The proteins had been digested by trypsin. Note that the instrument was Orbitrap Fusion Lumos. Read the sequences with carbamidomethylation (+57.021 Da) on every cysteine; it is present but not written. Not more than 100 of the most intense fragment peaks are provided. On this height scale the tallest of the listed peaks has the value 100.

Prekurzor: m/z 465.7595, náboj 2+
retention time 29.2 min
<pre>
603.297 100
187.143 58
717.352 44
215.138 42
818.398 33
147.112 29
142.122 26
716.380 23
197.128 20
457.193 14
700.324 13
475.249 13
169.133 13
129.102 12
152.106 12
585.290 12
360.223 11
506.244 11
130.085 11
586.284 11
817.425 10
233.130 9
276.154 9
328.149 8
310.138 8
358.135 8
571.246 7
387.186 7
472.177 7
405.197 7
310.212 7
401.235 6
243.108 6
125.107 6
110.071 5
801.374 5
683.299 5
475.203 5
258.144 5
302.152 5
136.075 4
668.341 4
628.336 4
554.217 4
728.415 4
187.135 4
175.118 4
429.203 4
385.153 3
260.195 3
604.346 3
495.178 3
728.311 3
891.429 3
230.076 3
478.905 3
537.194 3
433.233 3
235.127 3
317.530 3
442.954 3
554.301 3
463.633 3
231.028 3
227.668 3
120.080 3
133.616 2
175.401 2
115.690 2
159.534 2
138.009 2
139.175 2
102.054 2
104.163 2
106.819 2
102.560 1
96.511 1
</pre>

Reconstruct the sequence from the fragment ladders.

Charge 2+ and m/z 465.7595 put the neutral mass of the precursor at 929.504 Da.

y ladder as read from the C-terminus, with water plus a proton (19.018) as the base:
y1 147.112: +128.094 = K
y2 276.154: +129.042 = E
y3 405.197: +129.043 = E
y4 506.244: +101.047 = T
y5 603.297: +97.053 = P
y6 716.380: +113.083 = L/I
y7 817.425: +101.045 = T
From: last y ion; to: whole peptide (MH+); difference: 113.09 = L/I

The match is LTIPTEEK (calculated mass 929.507 Da). The ladders do not distinguish L from I.

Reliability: 99%
Interpreted peaks:
| m/z | ion |
|---|---|
| 147.112 | y(1) |
| 276.154 | y(2) |
| 405.197 | y(3) |
| 506.244 | y(4) |
| 603.297 | y(5) |
| 302.152 | y(5)++ |
| 716.380 | y(6) |
| 817.425 | y(7) |
| 215.138 | b(2) |
| 129.102 | y(1)-H2O |
| 130.085 | y(1)-NH3 |
| 258.144 | y(2)-H2O |
| 387.186 | y(3)-H2O |
| 585.290 | y(5)-H2O |
| 197.128 | b(2)-H2O |
| 310.212 | b(3)-H2O |
| 187.143 | a(2) |
| 310.138 | internal PTE-H2O |
| 328.149 | internal PTE |
| 457.193 | internal PTEE |
| 102.054 | immonium E |